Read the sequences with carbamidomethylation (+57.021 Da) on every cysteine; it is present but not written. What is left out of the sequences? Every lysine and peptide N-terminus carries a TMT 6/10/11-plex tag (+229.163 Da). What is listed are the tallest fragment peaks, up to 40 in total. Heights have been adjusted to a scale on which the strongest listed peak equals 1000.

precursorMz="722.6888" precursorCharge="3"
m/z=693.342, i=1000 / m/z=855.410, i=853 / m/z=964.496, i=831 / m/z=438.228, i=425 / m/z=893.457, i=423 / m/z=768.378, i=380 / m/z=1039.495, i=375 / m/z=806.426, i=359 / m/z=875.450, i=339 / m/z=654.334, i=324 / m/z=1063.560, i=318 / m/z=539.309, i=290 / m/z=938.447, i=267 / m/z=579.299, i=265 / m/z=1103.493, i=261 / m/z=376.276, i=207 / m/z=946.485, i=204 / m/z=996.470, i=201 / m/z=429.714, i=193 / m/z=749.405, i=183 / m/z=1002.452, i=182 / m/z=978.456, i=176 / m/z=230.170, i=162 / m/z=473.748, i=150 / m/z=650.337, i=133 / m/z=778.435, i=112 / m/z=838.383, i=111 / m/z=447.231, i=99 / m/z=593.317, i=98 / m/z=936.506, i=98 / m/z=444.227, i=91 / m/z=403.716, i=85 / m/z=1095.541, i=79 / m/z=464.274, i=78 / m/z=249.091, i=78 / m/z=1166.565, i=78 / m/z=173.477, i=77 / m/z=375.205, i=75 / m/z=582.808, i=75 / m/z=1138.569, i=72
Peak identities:
| m/z | ion |
|---|---|
| 376.276 | y1 |
| 539.309 | y2 |
| 654.334 | y3 |
| 768.378 | y4 |
| 855.410 | y5 |
| 1002.452 | y6 |
| 1103.493 | y7 |
| 464.274 | b2 |
| 579.299 | b3 |
| 693.342 | b4 |
| 806.426 | b5 |
| 893.457 | b6 |
| 964.496 | b7 |
| 1063.560 | b8 |
| 838.383 | y5-NH3 |
| 938.447 | y6-CH4SO |
| 1039.495 | y7-CH4SO |
| 1138.569 | y8-CH4SO |
| 875.450 | b6-H2O |
| 946.485 | b7-H2O |
| 778.435 | a5 |
| 936.506 | a7 |
| 249.091 | int. TM(ox) |
| 230.170 | intact tag |
First choice: YADNISAVTM(ox)SNDM(diox)K (good, 90%)
Precursor error: +2.7 ppm | Matched intensity: 77% | Bonds covered: 13 of 14 | Protein's organism: Chlamydomonas reinhardtii

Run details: The sample comes from Chlamydomonas reinhardtii. Sample details: material: extracellular vesicles from culture medium. Peptides were produced with trypsin as the protease. Which instrument and fragmentation? Orbitrap Fusion and HCD.